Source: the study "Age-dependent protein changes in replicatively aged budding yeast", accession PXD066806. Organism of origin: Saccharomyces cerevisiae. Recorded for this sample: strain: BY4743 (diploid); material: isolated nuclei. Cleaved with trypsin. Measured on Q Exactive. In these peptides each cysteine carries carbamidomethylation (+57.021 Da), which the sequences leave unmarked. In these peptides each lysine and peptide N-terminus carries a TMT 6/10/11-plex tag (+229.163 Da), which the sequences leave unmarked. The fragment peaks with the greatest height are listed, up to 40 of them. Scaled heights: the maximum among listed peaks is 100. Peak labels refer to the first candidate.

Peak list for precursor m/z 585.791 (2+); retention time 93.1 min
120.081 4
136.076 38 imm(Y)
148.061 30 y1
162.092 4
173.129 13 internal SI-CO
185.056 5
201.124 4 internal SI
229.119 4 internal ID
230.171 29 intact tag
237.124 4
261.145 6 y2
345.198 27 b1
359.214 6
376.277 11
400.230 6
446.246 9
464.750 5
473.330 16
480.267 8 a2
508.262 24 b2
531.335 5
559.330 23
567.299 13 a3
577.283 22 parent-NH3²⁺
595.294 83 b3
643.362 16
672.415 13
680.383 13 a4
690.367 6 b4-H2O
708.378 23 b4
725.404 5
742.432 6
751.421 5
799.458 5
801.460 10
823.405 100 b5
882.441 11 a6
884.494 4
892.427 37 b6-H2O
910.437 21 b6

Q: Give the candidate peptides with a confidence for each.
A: DYSIDSIE
Confidence: firm, 99%

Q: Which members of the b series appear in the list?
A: b1, b2, b3, b4, b5 and b6.